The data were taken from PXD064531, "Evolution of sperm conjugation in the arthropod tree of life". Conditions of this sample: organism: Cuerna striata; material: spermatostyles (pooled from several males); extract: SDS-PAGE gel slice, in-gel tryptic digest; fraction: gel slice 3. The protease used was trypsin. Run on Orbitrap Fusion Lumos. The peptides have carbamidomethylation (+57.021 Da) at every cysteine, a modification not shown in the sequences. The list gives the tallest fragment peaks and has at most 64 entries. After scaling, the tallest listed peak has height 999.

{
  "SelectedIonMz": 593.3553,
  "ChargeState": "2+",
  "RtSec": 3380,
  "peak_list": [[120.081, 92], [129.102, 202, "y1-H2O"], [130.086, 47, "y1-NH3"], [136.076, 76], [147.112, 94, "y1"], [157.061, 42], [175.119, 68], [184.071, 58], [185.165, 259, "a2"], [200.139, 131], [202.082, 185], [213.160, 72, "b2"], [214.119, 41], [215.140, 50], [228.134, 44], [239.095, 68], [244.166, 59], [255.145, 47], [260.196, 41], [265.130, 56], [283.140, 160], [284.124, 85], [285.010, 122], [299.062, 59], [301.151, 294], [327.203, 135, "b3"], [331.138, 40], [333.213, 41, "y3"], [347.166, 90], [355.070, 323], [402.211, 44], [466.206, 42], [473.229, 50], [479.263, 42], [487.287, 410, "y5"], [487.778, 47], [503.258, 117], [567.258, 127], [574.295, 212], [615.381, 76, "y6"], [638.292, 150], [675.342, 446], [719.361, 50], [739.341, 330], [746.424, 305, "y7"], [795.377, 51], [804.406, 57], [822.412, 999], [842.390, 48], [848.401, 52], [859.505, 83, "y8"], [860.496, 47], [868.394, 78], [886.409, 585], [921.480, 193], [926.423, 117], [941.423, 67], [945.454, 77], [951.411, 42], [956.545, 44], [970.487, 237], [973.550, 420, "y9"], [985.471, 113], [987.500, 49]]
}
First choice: LVNIMKPGSVK, 99%
PTMs: none
Cleavages seen: 7 of 10
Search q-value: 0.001
Neutral mass: 1184.696 Da